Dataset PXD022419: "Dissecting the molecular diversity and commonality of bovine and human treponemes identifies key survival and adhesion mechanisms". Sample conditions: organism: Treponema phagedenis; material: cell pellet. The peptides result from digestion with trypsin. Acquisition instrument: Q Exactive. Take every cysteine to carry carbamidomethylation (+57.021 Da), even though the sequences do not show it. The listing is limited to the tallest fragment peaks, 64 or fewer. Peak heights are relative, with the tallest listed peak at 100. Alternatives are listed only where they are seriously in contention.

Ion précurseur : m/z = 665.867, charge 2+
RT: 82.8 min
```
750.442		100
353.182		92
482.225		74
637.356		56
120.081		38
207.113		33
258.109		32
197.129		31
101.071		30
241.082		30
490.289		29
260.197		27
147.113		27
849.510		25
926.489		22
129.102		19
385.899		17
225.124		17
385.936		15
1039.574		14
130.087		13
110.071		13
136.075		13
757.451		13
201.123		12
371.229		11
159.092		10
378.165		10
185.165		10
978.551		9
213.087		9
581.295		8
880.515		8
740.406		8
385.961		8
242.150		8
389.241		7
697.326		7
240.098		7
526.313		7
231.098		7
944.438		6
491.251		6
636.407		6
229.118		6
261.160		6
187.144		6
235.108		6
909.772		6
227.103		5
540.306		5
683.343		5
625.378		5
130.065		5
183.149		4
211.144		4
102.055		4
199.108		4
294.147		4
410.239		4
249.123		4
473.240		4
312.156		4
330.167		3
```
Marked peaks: 147.113 y1; 260.197 y2; 389.241 y3; 490.289 y4; 637.356 y5; 750.442 y6; 849.510 y7; 978.551 y8; 225.124 b2; 353.182 b3; 482.225 b4; 581.295 b5; 129.102 y1-H2O; 130.087 y1-NH3; 371.229 y3-H2O; 207.113 b2-H2O; 197.129 a2; 201.123 EV-CO internal; 213.087 TE-H2O internal; 229.118 EV internal; 231.098 TE internal; 240.098 QE-H2O internal; 242.150 LQ internal; 249.123 FT internal; 258.109 QE internal; 261.160 LF internal; 378.165 FTE internal; 491.251 LFTE internal; 101.071 imm(Q); 102.055 imm(E); 120.081 imm(F)
Sequence: [Gln->pyro-Glu]-QLQEVLFTELK - 0.99
Molecular formula: C62H99N13O19
Calculated mass: 1329.7180 Da
Bonds covered: 9 of 10
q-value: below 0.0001
Source protein: DNA polymerase I (polA, A0A0B7H286)
Residues: 601-611
Neutral mass: 1329.719 Da
Residues whose order the peaks leave open: Q1-L2
Another precursor seems to contribute: SFETEVEHLWDVIHTR (3+), giving 235.108 b2; 526.313 y4; 625.378 y5; 740.406 y6; 926.489 y7; 1039.574 y8